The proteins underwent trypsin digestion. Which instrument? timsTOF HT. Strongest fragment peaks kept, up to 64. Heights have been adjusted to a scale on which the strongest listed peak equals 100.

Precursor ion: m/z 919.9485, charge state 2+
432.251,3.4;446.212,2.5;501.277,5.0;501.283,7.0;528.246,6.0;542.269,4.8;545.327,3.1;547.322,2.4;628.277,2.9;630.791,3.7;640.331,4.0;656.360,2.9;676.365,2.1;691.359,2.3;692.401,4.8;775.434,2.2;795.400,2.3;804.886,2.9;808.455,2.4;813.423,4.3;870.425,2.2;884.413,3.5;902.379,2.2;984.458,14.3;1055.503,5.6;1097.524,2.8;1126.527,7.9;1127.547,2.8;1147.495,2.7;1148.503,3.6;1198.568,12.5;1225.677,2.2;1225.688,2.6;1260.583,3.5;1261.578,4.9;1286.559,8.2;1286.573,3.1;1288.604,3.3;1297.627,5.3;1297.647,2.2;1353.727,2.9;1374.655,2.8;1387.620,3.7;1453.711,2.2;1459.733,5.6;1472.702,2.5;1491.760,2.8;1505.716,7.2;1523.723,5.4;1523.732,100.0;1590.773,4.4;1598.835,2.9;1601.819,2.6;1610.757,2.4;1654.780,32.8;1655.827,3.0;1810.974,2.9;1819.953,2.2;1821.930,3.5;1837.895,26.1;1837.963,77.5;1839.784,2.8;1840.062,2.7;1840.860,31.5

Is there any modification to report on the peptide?
Yes. The peptide carries the following: oxidation on M10.

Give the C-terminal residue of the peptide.
Lysine (K)

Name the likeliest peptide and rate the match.
LAMPEVTEEM[Oxidation]FLDGLK
Estimated confidence: secure, 99%

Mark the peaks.
- y4+, 432.25
- b5+, 542.27
- y5+, 545.33
- y6+, 692.40
- y7-CH4SO+, 775.43
- y9+, 1097.52
- b10+, 1147.50
- b10+ iso1, 1148.50
- y10+, 1198.57
- y11+, 1297.63
- y13-CH4SO+, 1459.73
- y13-H2O+, 1505.72
- y13+, 1523.73
- y14-CH4SO+, 1590.77
- y14+, 1654.78

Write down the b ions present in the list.
b5 and b10.

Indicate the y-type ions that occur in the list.
y4, y5, y6, y9, y10, y11, y13 and y14.

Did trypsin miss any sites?
No site was missed.

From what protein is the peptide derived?
Branched-chain-amino-acid aminotransferase (D1632_09780, A0A3M7LCS0), residues 98 to 113; it is shared, with other genes numbering 1.